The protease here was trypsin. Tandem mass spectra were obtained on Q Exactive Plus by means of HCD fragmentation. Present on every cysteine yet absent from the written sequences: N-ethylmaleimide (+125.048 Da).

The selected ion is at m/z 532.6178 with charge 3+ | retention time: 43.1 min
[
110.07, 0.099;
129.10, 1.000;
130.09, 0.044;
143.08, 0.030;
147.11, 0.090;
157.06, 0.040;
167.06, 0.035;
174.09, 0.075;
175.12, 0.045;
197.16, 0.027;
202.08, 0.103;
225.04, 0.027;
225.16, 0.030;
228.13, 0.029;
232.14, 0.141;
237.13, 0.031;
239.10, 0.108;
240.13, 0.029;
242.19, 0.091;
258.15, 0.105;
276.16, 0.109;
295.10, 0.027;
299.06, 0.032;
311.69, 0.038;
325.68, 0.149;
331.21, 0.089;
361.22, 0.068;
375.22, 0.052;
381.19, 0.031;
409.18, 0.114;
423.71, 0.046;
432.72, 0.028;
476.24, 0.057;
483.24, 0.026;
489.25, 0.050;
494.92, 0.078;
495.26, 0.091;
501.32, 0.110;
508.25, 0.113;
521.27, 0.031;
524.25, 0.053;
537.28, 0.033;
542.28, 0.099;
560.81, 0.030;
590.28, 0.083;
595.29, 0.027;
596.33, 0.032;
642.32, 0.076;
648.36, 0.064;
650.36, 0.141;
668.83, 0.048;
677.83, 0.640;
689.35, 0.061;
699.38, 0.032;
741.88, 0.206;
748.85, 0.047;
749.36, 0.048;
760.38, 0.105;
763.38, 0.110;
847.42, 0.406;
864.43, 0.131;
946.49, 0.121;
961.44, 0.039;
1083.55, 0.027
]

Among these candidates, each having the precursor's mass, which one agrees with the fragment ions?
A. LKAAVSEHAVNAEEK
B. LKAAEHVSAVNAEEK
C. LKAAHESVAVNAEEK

B

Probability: 0.99
Fragment annotation: 110.07: immonium H | 129.10: y1-H2O | 130.09: y1-NH3 | 143.08: int(AA) | 147.11: y1 | 225.16: b2-NH3 | 237.13: int(HV) | 242.19: b2 | 258.15: y2-H2O | 276.16: y2 | 325.68: b6^2 | 375.22: b7^2 | 409.18: int(AAEH) | 476.24: y4 | 494.92: y14^3 | 495.26: y14^3 isotope | 542.28: y10^2 | 560.81: b11^2 | 590.28: y5 | 596.33: b12^2 | 642.32: y12^2 | 650.36: b6 | 668.83: y13-H2O^2 | 677.83: y13^2 | 689.35: y6 | 741.88: y14^2 | 760.38: y7 | 847.42: y8 | 946.49: y9 | 1083.55: y10
Probably mixed in: NSTDM[Oxidation]GLVGR (2+, m/z 533.25): 175.12: y1 | 202.08: b2 | 232.14: y2 | 331.21: y3 | 501.32: y5 | 763.38: y7 | 864.43: y8